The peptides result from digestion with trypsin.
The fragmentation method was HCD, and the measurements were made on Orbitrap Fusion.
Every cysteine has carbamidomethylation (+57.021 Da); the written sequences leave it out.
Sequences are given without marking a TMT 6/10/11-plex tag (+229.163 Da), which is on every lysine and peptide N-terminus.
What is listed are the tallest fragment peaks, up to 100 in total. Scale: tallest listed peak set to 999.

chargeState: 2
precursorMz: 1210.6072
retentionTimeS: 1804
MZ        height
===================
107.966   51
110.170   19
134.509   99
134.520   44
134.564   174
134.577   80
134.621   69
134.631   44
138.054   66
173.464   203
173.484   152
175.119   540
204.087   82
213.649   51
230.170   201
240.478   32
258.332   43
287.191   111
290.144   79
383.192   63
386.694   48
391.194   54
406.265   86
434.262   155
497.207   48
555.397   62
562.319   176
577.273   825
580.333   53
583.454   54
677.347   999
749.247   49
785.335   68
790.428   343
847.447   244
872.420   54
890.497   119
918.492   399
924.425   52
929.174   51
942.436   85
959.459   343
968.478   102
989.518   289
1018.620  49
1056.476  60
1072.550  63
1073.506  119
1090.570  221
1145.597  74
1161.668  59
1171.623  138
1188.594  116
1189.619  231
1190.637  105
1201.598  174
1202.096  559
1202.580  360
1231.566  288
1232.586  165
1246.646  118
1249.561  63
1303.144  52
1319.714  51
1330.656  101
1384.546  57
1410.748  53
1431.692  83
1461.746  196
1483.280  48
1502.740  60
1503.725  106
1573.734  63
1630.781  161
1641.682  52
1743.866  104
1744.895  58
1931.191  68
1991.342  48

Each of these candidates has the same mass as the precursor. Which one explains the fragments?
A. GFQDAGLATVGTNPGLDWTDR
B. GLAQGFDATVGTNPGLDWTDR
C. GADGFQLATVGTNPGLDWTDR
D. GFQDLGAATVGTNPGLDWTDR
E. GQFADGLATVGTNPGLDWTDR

D, i.e. GFQDLGAATVGTNPGLDWTDR. Ion matches (b and y): 22 for A, 17 for B, 20 for C, 26 for D and 18 for E.

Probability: 99%
Fragment ions:
677.347,b4
577.273,y4
1202.096,parent-NH3²⁺
175.119,y1
918.492,b7
959.459,y8
790.428,b5
989.518,b8
1231.566,y11
847.447,b6
1189.619,b10
1090.570,b9
230.170,cleaved tag
1461.746,b13
562.319,b3
1201.598,parent-H2O²⁺
1630.781,y16
434.262,b2
1171.623,b10-H2O
890.497,a7
1073.506,y9
1246.646,b11
287.191,b1
1743.866,y17
1330.656,y12
406.265,a2
942.436,y8-NH3
1431.692,y13
290.144,y2
383.192,int(PGLD)
1072.550,b9-H2O
1573.734,y15
1056.476,y9-NH3
1502.740,y14
872.420,y17²⁺
391.194,y3